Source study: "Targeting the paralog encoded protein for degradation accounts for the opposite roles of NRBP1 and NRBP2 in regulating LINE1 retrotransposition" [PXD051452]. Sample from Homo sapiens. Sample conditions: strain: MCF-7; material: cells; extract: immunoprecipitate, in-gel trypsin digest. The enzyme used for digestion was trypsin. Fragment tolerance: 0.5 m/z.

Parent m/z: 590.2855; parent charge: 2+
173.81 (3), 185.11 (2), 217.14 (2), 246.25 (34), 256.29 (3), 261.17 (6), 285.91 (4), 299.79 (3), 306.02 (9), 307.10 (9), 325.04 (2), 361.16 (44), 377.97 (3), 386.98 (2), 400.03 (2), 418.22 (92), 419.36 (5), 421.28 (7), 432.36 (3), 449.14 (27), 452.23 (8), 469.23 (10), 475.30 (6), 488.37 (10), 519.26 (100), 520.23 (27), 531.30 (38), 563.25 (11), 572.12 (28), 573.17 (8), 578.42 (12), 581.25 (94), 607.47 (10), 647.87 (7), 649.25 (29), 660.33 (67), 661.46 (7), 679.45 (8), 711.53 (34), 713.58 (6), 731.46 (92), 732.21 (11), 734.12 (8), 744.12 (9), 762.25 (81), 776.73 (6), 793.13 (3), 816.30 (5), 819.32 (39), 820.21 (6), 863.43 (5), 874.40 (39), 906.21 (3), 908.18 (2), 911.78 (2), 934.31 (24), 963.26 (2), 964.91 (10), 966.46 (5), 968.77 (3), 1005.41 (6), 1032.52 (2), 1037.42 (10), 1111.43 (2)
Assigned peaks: {"246.25": "y2 +AR", "361.16": "y3 +D", "418.22": "y4 +G", "531.30": "y5 +L", "660.33": "y6 +E", "731.46": "y7 +A", "874.40": "y8 +E[Methyl]", "1037.42": "y9 +Y", "519.26": "y9(2+)", "306.02": "b3 +AAY", "449.14": "b4 +E[Methyl]", "520.23": "b5 +A", "649.25": "b6 +E", "762.25": "b7 +L", "819.32": "b8 +G", "934.31": "b9 +D", "1005.41": "b10 +A", "421.28": "a4", "581.25": "precursor-H2O(2+)", "419.36": "y4 iso1", "661.46": "y6 iso1", "820.21": "b8 iso1"}
Best match: AAYE[Methyl]AELGDAR
Estimated confidence: good, 90%
Matched intensity: 76% | Taxon: Homo sapiens | Residues whose order the peaks leave open: none